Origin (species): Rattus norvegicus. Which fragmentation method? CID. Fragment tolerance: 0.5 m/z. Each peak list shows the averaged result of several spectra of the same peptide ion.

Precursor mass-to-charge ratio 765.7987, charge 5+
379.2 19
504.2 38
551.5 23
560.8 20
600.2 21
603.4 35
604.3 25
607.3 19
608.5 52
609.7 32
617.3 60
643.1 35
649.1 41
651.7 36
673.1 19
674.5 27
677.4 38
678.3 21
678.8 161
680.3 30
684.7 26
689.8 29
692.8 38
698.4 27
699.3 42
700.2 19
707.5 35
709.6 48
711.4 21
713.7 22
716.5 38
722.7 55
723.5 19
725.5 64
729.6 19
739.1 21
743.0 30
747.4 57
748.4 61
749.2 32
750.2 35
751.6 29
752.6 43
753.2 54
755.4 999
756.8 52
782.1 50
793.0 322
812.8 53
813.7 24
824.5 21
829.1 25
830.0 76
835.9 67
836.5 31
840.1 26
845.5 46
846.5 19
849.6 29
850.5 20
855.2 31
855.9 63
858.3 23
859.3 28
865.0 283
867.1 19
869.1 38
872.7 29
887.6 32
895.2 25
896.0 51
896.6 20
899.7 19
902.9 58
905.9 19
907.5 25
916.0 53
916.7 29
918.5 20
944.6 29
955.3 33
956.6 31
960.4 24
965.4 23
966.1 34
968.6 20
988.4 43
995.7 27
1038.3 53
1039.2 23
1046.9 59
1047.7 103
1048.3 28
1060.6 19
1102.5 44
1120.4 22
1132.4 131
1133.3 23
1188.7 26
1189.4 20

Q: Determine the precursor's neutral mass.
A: The neutral mass is 3823.957 Da, from (m/z − 1.00728) × 5.

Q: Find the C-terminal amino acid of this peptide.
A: That is arginine (R).

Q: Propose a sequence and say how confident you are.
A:
* EATEGKIEDFLSELPDNTVLLLLNAIHFHGFWR: 0.99

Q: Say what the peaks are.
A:
678.8 y17-H2O+++ or y17-NH3+++
755.4 y19+++
793.0 y20+++
865.0 y22+++
1132.4 y19++ or y29+++

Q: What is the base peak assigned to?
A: m/z 755.4 is labelled y19+++, which refers to the last 19 residues (PDNTVLLLLNAIHFHGFWR), charge 3+.

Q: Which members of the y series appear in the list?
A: y19, y20 and y22.

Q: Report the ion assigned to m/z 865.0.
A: m/z 865.0 represents y22+++, namely the last 22 residues (SELPDNTVLLLLNAIHFHGFWR), charge 3+.